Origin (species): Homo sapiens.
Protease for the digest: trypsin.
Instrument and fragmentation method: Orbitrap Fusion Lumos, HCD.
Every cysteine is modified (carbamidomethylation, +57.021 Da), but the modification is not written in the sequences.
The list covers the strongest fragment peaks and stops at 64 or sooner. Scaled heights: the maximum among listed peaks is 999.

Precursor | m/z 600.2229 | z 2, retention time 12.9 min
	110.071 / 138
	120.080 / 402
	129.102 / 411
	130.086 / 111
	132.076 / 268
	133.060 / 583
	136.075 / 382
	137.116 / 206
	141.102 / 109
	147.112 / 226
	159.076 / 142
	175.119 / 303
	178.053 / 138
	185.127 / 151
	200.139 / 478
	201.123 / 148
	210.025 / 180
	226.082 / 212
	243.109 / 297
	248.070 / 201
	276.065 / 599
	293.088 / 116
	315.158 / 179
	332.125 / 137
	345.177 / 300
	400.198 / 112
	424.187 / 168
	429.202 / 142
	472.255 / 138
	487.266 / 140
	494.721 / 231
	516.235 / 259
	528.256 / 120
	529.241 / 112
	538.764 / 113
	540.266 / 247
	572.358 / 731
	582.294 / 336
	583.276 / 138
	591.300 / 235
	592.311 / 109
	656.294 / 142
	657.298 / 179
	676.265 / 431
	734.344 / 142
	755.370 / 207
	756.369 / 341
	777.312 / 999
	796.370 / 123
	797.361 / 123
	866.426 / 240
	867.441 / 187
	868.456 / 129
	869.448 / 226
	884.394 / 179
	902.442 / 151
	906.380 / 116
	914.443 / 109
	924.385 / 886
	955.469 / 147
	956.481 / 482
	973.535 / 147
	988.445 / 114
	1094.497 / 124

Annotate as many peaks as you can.
120.080 → imm. F
137.116 → y1-H2O
248.070 → a2
276.065 → b2
315.158 → y2
429.202 → y3
516.235 → y4
676.265 → y5
777.312 → y6
924.385 → y7

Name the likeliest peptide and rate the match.
DCFTCSNCK[Label:13C(6)15N(2)]
Match confidence: 0.99